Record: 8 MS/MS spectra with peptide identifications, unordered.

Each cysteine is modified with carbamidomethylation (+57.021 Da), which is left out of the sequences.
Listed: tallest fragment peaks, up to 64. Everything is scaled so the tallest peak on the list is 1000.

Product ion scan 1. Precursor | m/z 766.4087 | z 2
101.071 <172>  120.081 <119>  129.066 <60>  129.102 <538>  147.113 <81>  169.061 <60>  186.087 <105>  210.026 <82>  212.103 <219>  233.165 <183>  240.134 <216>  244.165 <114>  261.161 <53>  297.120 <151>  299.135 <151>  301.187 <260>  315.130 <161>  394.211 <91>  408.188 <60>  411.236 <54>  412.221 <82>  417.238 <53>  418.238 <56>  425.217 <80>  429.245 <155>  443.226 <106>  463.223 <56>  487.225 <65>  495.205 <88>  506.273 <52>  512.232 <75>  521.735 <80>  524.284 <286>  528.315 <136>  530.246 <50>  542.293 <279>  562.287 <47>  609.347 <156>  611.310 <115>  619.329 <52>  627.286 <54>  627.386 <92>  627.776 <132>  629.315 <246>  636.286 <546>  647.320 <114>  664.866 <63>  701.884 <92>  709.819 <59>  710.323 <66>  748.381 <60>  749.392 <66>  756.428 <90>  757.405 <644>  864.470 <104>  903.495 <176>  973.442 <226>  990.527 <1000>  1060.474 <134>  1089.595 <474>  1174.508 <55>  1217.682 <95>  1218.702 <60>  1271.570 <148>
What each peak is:
- 147.113: y1 +K
- 244.165: y2 +P
- 301.187: y3 +G
- 429.245: y4 +Q
- 528.315: y5 +V
- 627.386: y6 +V
- 756.428: y7 +E
- 903.495: y8 +F
- 990.527: y9 +S
- 1089.595: y10 +V
- 1217.682: y11 +K
- 609.347: y11 2+
- 701.884: y13 2+ +GQ
- 315.130: b3 +EGQ
- 443.226: b4 +K
- 542.293: b5 +V
- 129.102: y1-H2O
- 411.236: y4-H2O
- 412.221: y4-NH3
- 664.866: y12-NH3 2+
- 169.061: b2-H2O
- 297.120: b3-H2O
- 425.217: b4-H2O
- 524.284: b5-H2O
- 611.310: b6-H2O
- 757.405: prec-H2O 2+
- 186.087: internal GQ
- 101.071: imm. Q
- 120.081: imm. F
Top candidate: EGQKVSFEVVQGPK
Est. probability: 99%

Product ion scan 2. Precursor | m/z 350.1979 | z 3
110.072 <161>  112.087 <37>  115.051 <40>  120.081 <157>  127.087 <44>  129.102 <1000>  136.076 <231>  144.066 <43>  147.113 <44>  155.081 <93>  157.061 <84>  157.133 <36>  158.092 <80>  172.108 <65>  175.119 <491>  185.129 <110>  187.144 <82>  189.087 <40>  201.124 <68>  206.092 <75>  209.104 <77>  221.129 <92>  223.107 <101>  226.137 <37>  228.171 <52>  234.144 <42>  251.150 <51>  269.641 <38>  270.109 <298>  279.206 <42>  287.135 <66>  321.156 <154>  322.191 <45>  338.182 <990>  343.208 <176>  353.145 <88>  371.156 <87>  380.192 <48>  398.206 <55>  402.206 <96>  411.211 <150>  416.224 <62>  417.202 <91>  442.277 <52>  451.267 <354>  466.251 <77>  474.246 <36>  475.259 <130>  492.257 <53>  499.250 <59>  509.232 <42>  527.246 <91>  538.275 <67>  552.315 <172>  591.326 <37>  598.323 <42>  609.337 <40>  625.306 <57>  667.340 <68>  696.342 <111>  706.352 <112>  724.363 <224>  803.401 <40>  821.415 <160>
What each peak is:
- 175.119: y1 +R
- 338.182: y2 +Y
- 451.267: y3 +L
- 226.137: y3 2+
- 552.315: y4 +T
- 667.340: y5 +D
- 724.363: y6 +G
- 821.415: y7 +P
- 411.211: y7 2+
- 475.259: y8 2+ +K
- 228.171: b2 +VK
- 598.323: b6
- 158.092: y1-NH3
- 321.156: y2-NH3
- 706.352: y6-H2O
- 803.401: y7-H2O
- 402.206: y7-H2O 2+
- 466.251: y8-H2O 2+
- 127.087: internal PG-CO
- 155.081: internal PG
- 270.109: internal PGD
- 371.156: internal PGDT
- 398.206: internal KPGD
- 112.087: imm. R-NH3
- 136.076: imm. Y
Top candidate: VKPGDTLYR
Est. probability: 99%

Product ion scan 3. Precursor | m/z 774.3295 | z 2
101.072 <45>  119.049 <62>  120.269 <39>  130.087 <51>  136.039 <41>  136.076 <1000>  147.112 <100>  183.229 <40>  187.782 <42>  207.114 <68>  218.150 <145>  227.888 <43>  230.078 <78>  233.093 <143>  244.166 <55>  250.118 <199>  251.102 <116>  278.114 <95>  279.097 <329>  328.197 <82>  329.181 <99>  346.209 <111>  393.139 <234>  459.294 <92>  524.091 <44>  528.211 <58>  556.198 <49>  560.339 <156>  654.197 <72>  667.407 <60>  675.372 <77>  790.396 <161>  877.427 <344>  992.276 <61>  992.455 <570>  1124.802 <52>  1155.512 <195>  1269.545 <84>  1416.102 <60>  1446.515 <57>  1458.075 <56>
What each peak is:
- 147.112: y1 +K
- 218.150: y2 +A
- 346.209: y3 +Q
- 459.294: y4 +L
- 560.339: y5 +T
- 675.372: y6 +D
- 790.396: y7 +D
- 877.427: y8 +S
- 992.455: y9 +D
- 1155.512: y10 +Y
- 1269.545: y11 +N
- 279.097: b2 +YD
- 393.139: b3 +N
- 556.198: b4 +Y
- 130.087: y1-NH3
- 328.197: y3-H2O
- 329.181: y3-NH3
- 654.197: b5-NH3
- 251.102: a2
- 528.211: a4
- 230.078: internal DN
- 250.118: internal NY-CO
- 278.114: internal NY
- 101.072: imm. Q
- 136.076: imm. Y
Top candidate: YDNYDSDDTLQAK
Est. probability: 99%

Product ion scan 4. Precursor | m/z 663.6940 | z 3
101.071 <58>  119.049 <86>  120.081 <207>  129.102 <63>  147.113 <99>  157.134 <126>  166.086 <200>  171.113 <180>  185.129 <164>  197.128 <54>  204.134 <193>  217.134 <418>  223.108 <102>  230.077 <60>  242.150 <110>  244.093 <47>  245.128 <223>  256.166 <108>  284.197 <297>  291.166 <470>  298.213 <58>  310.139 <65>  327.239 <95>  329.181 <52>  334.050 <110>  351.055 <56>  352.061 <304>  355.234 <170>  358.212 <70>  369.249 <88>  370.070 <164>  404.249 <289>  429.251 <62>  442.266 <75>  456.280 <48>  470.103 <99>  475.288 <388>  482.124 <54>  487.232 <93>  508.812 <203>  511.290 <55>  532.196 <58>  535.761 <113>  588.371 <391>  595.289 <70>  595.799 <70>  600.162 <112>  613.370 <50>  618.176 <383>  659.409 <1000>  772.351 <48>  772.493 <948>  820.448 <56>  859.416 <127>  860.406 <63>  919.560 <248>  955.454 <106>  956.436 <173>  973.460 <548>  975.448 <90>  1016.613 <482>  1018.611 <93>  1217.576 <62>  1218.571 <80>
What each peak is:
- 147.113: y1 +K
- 204.134: y2 +G
- 291.166: y3 +S
- 404.249: y4 +L
- 475.288: y5 +A
- 588.371: y6 +L
- 659.409: y7 +A
- 772.493: y8 +L
- 919.560: y9 +F
- 1016.613: y10 +P
- 508.812: y10 2+
- 171.113: b2 +LG
- 284.197: b3 +L
- 355.234: b4 +A
- 442.266: b5 +S
- 859.416: b9
- 973.460: b10 +N
- 1217.576: b12 +PF
- 129.102: y1-H2O
- 511.290: b6-H2O
- 955.454: b10-H2O
- 956.436: b10-NH3
- 327.239: a4
- 157.134: internal LA-CO
- 185.129: internal LA
- 217.134: internal PF-CO
- 230.077: internal DN
- 242.150: internal GLA
- 244.093: internal QD
- 245.128: internal PF
- 256.166: internal ALA
- 298.213: internal LAL
- 329.181: internal GLAS
- 358.212: internal PFL
- 369.249: internal LALA
- 429.251: internal PFLA
- 613.370: internal PFLALA
- 101.071: imm. Q
- 120.081: imm. F
- 1218.571: b12 13C
Top candidate: LGLASSSQDNPFLALALSGK
Est. probability: 99%

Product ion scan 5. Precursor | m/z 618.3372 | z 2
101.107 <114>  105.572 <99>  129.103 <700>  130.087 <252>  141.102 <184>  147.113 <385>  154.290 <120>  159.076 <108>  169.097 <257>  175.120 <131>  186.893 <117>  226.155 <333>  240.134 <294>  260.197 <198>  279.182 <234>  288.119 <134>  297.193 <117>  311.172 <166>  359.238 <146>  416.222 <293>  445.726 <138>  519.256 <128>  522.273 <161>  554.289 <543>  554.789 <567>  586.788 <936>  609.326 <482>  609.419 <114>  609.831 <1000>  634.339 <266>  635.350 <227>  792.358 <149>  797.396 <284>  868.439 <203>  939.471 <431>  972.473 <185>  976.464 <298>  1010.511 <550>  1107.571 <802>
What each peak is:
- 147.113: y1 +K
- 260.197: y2 +I
- 634.339: y6
- 797.396: y7 +Y
- 868.439: y8 +A
- 939.471: y9 +A
- 1010.511: y10 +A
- 1107.571: y11 +P
- 554.289: y11 2+
- 226.155: b2 +KP
- 297.193: b3 +A
- 976.464: b10
- 129.103: y1-H2O
- 130.087: y1-NH3
- 279.182: b3-H2O
- 101.107: a1
- 609.326: prec-H2O 2+
- 609.831: prec-NH3 2+
- 141.102: internal PA-CO
- 159.076: internal AS
- 169.097: internal PA
- 240.134: internal PAA
- 288.119: internal SEA
- 311.172: internal PAAA
- 554.789: y11 2+ 13C
Top candidate: KPAAAYSEASIK
Est. probability: 99%

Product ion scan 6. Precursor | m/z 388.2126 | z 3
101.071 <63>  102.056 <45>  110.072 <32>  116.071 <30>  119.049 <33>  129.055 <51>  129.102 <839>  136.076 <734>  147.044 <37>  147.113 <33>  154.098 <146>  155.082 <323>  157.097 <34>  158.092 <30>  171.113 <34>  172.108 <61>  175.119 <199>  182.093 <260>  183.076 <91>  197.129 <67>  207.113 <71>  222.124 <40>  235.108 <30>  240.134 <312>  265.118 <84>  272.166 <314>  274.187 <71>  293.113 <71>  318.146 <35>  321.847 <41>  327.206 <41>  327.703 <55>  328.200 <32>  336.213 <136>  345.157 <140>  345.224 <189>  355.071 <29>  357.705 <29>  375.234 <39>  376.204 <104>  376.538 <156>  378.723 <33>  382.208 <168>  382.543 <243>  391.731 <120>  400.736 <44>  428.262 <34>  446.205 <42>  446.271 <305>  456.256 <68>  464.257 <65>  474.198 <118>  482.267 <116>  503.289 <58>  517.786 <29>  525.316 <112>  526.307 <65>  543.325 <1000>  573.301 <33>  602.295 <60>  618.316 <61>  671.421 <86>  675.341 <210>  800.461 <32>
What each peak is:
- 175.119: y1 +R
- 274.187: y2 +V
- 345.224: y3 +A
- 446.271: y4 +T
- 543.325: y5 +P
- 272.166: y5 2+
- 671.421: y6 +K
- 336.213: y6 2+
- 800.461: y7 +E
- 400.736: y7 2+
- 482.267: y8 2+ +Y
- 321.847: y8 3+
- 517.786: y9 2+ +A
- 158.092: y1-NH3
- 328.200: y3-NH3
- 428.262: y4-H2O
- 525.316: y5-H2O
- 327.206: y6-H2O 2+
- 327.703: y6-NH3 2+
- 391.731: y7-H2O 2+
- 182.093: b2-H2O
- 183.076: b2-NH3
- 345.157: b3-H2O
- 474.198: b4-H2O
- 602.295: b5-H2O
- 101.071: a1
- 172.108: a2
- 382.208: prec-H2O 3+
- 171.113: internal AV
- 207.113: internal AY-CO
- 235.108: internal AY
- 265.118: internal YE-CO
- 293.113: internal YE
- 102.056: imm. E
- 136.076: imm. Y
Top candidate: QAYEKPTAVR
Est. probability: 99%

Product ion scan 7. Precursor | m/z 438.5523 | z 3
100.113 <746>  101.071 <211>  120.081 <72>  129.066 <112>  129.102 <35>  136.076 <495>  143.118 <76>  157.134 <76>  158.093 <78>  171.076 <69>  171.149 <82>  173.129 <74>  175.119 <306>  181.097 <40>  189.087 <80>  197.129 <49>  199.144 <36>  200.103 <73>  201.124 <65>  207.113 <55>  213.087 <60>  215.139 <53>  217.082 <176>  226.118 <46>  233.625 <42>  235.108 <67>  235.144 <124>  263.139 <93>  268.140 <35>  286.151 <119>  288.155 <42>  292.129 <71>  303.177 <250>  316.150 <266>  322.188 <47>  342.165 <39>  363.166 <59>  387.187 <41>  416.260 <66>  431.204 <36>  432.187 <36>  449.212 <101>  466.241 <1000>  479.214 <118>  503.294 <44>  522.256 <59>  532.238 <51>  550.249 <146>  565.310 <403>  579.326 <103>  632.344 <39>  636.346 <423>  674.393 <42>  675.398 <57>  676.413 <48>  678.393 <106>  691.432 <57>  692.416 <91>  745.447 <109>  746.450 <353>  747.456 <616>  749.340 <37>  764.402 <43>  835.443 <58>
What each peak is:
- 175.119: y1 +R
- 303.177: y2 +Q
- 466.241: y3 +Y
- 233.625: y3 2+
- 565.310: y4 +V
- 636.346: y5 +A
- 764.402: y6 +Q
- 835.443: y7 +A
- 217.082: b2 +TD
- 316.150: b3 +V
- 479.214: b4 +Y
- 550.249: b5 +A
- 749.340: b7 +QA
- 158.093: y1-NH3
- 286.151: y2-NH3
- 449.212: y3-NH3
- 532.238: b5-H2O
- 189.087: a2
- 288.155: a3
- 522.256: a5
- 200.103: internal AQ
- 207.113: internal YA-CO
- 235.108: internal YA
- 235.144: internal VY-CO
- 263.139: internal VY
- 292.129: internal YQ
- 363.166: internal YAQ
- 101.071: imm. Q
- 136.076: imm. Y
Top candidate: TDVYAQAVYQR
Est. probability: 90%

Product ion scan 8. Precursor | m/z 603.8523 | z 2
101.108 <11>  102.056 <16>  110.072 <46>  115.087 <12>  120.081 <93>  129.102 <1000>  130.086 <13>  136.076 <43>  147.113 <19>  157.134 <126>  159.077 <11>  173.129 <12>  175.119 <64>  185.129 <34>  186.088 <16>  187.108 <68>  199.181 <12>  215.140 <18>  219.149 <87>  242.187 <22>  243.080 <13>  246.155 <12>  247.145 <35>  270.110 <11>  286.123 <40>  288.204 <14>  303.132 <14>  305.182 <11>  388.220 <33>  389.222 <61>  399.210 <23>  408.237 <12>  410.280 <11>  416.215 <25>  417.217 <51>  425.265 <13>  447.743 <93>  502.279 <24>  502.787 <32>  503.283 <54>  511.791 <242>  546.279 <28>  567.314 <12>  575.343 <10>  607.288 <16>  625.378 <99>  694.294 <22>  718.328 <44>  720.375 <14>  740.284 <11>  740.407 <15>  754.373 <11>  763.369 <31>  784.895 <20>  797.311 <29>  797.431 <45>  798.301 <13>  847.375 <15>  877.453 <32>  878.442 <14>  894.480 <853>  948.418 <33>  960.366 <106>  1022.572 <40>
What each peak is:
- 175.119: y1 +R
- 288.204: y2 +L
- 425.265: y3 +H
- 625.378: y5 +TV
- 740.407: y6 +D
- 797.431: y7 +G
- 894.480: y8 +P
- 447.743: y8 2+
- 1022.572: y9 +K
- 511.791: y9 2+
- 185.129: b2 +AI
- 410.280: b4 +KP
- 408.237: y3-NH3
- 877.453: y8-NH3
- 502.787: y9-H2O 2+
- 503.283: y9-NH3 2+
- 157.134: a2
- 242.187: internal IK
- 270.110: internal PGD
- 607.288: internal PGDTVH
- 101.108: imm. K
- 110.072: imm. H
Top candidate: AIKPGDTVHLR
Est. probability: 99%

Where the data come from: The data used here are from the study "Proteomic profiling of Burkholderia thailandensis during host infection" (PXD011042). The study's record names Homo sapiens and Burkholderia thailandensis. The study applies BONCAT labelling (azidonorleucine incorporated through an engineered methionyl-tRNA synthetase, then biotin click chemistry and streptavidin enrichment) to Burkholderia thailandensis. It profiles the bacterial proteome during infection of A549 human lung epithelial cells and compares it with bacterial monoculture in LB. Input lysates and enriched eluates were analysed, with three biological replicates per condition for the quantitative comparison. The enzyme used for digestion was trypsin. Mass spectrometer used: Q Exactive.